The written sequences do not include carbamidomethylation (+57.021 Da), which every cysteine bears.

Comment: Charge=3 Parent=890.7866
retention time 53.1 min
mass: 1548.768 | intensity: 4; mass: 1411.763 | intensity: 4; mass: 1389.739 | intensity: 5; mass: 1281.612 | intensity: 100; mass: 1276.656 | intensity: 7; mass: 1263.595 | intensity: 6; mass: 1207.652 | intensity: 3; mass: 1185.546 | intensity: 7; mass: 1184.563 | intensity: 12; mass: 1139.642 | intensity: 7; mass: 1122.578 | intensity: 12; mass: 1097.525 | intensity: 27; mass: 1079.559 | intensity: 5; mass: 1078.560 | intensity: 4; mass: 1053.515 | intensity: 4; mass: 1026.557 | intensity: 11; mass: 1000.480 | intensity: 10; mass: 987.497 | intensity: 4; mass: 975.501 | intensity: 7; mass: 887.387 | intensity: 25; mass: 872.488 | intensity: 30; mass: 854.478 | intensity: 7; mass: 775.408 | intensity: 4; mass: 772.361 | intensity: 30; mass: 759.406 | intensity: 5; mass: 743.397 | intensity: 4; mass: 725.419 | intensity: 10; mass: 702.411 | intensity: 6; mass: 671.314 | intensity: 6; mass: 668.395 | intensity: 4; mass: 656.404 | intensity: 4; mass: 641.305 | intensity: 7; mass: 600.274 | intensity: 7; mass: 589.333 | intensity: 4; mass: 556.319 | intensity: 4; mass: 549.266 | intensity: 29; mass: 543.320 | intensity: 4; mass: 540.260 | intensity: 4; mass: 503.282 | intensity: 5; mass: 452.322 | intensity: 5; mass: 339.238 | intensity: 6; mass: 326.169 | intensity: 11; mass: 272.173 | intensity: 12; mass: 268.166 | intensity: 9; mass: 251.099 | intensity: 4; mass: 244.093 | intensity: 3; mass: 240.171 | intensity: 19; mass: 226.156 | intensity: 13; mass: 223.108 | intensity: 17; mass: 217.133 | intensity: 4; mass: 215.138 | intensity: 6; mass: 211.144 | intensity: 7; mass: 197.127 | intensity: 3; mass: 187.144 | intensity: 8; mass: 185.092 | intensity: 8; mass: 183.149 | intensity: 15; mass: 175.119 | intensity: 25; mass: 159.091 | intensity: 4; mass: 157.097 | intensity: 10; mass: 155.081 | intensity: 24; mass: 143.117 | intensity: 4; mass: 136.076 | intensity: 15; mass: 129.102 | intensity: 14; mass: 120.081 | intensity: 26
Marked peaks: F immonium (120.081), Y immonium (136.076), int(PG) (155.081), int(PS-28) (157.097), y1 (175.119), int(IP-28) (183.149), int(PS) (185.092), int(IP) (211.144), a2 (223.108), int(PK) (226.156), b2 (251.099), int(PGI) (268.166), int(PLD) (326.169), int(PKL) (339.238), int(PKLI) (452.322), y9-18(2+) (540.260), y9(2+) (549.266), b5 (589.333), y4 (600.274), y11(2+) (641.305), int(PKLISE) (668.395), y5 (671.314), b6 (702.411), y6 (772.361), y7 (887.387), y8 (1000.480), y9 (1097.525), b10 (1122.578), y10 (1184.563), y11-18 (1263.595), b12 (1276.656), y11 (1281.612), b13 (1389.739), y14 (1548.768)
Shortlist:
1. SYPKLISEGFPGIPSPLDTAFYDR (99%)
Modifications: none
Elemental formula: C125H184N28O37
Calculated monoisotopic mass: 2669.3377 Da
Mass error: +0.1 ppm
Bonds covered: 14 of 23
Observed mass: 2669.338 Da
Order not fixed by the main ion series: S1-Y2, P3-L5, S7-F10, P11-G12, F21-D23

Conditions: Sample details: run type: standard. Ions fragmented via HCD. The peptides are synthetic standards.